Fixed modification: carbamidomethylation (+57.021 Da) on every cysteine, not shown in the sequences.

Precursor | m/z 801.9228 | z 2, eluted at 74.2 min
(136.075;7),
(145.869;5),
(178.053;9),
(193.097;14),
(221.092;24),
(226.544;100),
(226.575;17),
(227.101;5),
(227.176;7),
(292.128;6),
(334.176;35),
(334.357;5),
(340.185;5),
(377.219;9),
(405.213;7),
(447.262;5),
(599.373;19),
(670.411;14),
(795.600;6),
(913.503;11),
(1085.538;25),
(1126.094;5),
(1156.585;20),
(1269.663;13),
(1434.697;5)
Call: GYILAGDGADAPELIK (confidence 90%)
Mods: none | Calculated monoisotopic mass: 1601.8301 Da | Precursor mass error: +0.6 ppm | Residues whose order the peaks leave open: G1-Y2, G6-D7, G8-D10, P12-K16
Fragment matches:
imm. Y 136.075
a2 193.097
b2 221.092
int(PE) 227.101
int(IL) 227.176
b3 334.176
int(PEL) 340.185
b4 447.262
y5 599.373
y6 670.411
y9 913.503
y11 1085.538
y12 1156.585
y13 1269.663

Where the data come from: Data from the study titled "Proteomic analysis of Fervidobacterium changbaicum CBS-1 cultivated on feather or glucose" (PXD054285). Derived from Fervidobacterium changbaicum. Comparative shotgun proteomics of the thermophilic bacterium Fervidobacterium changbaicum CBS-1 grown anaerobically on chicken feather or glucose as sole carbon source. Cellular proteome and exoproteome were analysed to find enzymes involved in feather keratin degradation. Sample conditions: strain: CBS-1; genome: CP026721. Enzyme: trypsin. Acquisition instrument: Orbitrap Exploris 480.